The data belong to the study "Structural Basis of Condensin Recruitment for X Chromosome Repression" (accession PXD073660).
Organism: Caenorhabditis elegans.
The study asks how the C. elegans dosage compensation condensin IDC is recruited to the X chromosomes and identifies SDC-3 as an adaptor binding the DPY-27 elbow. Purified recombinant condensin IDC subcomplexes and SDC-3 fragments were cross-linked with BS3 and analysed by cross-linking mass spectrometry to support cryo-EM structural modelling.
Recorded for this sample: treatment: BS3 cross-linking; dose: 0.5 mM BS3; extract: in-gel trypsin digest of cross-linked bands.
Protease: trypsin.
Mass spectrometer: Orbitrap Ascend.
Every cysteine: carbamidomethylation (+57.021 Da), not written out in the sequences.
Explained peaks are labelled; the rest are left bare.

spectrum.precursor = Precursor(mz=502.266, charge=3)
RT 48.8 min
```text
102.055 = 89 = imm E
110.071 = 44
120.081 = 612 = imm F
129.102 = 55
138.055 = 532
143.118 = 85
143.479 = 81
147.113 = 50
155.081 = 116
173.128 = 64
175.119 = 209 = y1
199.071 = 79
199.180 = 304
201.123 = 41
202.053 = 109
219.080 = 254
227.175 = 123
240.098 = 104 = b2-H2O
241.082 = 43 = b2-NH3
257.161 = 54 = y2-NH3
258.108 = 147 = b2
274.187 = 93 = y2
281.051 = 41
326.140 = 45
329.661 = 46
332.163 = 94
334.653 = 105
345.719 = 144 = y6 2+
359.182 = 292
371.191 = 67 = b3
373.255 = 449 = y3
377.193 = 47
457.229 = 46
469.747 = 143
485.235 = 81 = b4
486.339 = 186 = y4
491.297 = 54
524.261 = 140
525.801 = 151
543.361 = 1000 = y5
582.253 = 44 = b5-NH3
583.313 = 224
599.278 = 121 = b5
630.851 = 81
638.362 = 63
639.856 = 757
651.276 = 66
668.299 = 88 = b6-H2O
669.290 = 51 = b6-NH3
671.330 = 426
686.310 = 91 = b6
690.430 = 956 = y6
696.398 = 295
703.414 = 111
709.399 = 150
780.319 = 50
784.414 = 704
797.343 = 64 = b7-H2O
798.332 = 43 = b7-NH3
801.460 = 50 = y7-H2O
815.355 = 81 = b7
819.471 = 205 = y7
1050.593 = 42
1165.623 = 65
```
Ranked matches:
#1 (+42.01)-TNINNSEFGIVVR (likely)